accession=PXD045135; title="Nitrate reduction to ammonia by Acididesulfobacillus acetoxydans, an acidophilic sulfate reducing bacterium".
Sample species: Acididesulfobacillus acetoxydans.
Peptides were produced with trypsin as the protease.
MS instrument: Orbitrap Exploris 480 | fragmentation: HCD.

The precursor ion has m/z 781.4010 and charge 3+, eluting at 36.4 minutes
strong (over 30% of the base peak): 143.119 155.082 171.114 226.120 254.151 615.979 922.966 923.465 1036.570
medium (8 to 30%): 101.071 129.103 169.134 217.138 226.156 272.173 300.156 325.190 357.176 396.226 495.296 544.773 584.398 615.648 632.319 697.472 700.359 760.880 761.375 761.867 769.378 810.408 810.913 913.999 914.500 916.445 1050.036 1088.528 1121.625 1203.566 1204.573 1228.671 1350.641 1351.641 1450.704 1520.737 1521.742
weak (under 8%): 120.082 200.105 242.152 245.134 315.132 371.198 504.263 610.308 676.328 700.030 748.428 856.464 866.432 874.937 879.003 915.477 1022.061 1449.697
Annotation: PGV internal (254.151), y16++ (922.966), a2+ (217.138), b11-H2O+ (1121.625), y11+ 13C (1351.641), VPQ internal (325.190), PQVA internal (396.226), y14++ 13C (810.913), y11+ (1350.641), y13+ 13C (1521.742), y6+ (769.378), y10+ 13C (1204.573), y5+ (632.319), y9+ (1088.528), PQVAV internal (495.296), y14++ (810.408), y10+ (1203.566), y7+ (916.445), Imm-Q (101.071), y9++ (544.773), y2+ (272.173), y13++ (760.880), y13+ (1520.737), y4+ (504.263), b2+ (245.134), y19+++ (700.030), Imm-F (120.082), y12+ (1449.697)
Putative peptide: LMPGVPQVAVFDTAFHQTMPR
Confidence in the match: 0.99
Mods: none; Monoisotopic mass: 2341.1711 Da; Mass error: +4.3 ppm; Intensity explained: 38%; Backbone bonds with an ion: 13 of 20; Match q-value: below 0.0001; From protein: Acetate kinase (ackA, A0A8S0Y446); Residues: 137-157; Organism: Acididesulfobacillus acetoxydans; Order not fixed by the main ion series: L1-M2, P3-V5, P6-Q7, T13-A14, T18-M19, P20-R21